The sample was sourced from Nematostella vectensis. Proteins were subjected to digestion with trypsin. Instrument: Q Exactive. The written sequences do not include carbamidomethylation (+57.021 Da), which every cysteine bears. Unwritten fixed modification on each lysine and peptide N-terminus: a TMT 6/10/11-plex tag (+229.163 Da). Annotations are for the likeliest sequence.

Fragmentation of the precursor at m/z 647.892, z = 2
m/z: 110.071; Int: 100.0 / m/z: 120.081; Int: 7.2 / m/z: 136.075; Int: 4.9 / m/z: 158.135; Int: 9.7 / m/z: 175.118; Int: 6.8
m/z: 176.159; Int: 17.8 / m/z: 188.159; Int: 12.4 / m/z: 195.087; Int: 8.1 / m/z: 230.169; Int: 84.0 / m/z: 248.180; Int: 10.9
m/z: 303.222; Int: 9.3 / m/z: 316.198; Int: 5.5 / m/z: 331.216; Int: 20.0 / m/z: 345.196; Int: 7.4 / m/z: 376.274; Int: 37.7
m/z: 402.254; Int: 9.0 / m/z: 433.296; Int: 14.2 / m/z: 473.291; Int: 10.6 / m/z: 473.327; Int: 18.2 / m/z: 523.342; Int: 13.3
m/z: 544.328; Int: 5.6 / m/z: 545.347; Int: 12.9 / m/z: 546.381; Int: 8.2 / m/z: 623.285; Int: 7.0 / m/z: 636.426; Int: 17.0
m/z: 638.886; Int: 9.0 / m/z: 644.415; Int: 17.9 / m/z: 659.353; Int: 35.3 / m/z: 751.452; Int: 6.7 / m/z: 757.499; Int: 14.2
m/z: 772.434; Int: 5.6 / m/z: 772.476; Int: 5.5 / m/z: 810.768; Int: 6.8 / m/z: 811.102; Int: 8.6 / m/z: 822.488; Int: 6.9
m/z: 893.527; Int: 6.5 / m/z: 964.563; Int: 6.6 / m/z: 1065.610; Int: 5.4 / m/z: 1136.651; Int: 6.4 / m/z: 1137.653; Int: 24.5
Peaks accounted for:
376.274	y1 +K
523.342	y2 +F
636.426	y3 +I
751.452	y4 +D
822.488	y5 +A
893.527	y6 +A
964.563	y7 +A
331.216	b1 +T
402.254	b2 +A
473.291	b3 +A
544.328	b4 +A
659.353	b5 +D
772.434	b6 +I
303.222	a1
638.886	parent-H2O(2+)
120.081	F immonium
230.169	whole tag
Ranking:
1. TAAADIFK - 99%
Formula: C54[13C]8H101N11[15N]2O16
Theoretical neutral mass: 1293.7698 Da
Intensity explained: 47%
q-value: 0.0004
Protein: Anoctamin (NEMVEDRAFT_v1g244207, A7SBX8)
Organism: Nematostella vectensis